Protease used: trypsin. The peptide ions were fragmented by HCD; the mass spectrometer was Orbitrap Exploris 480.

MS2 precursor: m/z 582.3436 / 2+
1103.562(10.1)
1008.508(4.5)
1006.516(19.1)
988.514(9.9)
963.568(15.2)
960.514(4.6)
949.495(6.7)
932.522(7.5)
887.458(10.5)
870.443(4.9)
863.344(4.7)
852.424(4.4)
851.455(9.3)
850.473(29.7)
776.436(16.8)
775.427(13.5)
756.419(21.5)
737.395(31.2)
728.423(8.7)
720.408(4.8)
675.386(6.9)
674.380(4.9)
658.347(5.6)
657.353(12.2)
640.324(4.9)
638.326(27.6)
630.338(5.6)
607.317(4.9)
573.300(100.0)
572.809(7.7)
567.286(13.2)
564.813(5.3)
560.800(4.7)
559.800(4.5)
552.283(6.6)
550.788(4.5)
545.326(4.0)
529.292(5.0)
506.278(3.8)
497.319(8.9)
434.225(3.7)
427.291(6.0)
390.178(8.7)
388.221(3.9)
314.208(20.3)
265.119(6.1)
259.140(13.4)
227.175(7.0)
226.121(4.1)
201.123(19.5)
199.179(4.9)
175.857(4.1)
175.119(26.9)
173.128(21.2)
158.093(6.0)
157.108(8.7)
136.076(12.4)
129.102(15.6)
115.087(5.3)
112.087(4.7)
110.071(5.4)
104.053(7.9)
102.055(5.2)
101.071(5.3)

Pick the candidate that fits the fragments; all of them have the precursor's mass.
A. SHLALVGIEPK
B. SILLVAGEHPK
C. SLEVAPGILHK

B, i.e. SILLVAGEHPK. Match counts for b and y ions: 0 for A, 8 for B and 2 for C.

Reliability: 99%
Ions assigned:
  737.395 y7
  850.473 y8
  638.326 y6
  173.128 a2
  314.208 b3
  201.123 b2
  129.102 y1-H2O
  963.568 y9
  567.286 y5
  427.291 b4
  110.071 H immonium
  102.055 E immonium
Probably co-isolated: RGVCLQVMTR (2+, m/z 581.81): y1 175.119, y4 506.278, b5 529.292, b6 657.353, b7 756.419, b8 887.458, y8 949.495, y9 1006.516